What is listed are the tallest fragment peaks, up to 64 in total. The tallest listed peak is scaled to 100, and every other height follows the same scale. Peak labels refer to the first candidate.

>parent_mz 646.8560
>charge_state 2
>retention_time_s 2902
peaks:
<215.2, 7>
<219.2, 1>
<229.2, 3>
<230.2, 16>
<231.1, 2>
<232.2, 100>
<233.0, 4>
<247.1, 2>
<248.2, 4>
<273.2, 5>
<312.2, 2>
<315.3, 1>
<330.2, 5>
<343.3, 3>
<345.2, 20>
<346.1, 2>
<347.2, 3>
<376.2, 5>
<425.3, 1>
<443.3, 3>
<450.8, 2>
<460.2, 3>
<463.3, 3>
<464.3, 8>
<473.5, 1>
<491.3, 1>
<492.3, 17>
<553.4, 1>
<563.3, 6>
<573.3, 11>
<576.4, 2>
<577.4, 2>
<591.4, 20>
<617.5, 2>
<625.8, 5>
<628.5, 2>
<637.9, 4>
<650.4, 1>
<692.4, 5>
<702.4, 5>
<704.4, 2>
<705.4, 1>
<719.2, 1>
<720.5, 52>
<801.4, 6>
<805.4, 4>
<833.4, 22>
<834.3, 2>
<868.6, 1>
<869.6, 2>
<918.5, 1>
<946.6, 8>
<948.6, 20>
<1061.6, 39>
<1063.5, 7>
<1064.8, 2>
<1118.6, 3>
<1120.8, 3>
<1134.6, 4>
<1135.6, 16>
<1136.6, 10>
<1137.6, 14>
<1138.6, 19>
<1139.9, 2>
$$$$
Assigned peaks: 215.2 -> y2-NH3, 232.2 -> y2, 330.2 -> y3-NH3, 345.2 -> b1, 347.2 -> y3, 443.3 -> y4-NH3, 460.2 -> y4, 464.3 -> a2, 492.3 -> b2, 563.3 -> a3, 573.3 -> y5 or b3-H2O, 591.4 -> b3, 637.9 -> p-H2O++, 692.4 -> a4, 720.5 -> b4, 801.4 -> y7, 805.4 -> a5, 833.4 -> b5, 834.3 -> b5 isotope, 946.6 -> b6, 948.6 -> y8, 1061.6 -> b7, 1118.6 -> b8
Peptide call: (+229.16)-DFVEILDGR - very high, 99%
Molecular formula: C55[13C]4H94N13[15N]O18
Monoisotopic mass: 1291.6975 Da
Error: -0.0 ppm
Matched intensity: 69%
Backbone bonds with an ion: 8 of 8
Neutral mass: 1291.697 Da
Residues the ladder does not order: none

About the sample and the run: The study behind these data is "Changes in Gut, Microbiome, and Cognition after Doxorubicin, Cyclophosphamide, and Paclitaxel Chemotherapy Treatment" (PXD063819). The sample was sourced from Mus musculus. The digest was prepared with trypsin. Tandem mass spectra were obtained on Orbitrap Eclipse. Fragment m/z values are accurate only to about 0.5.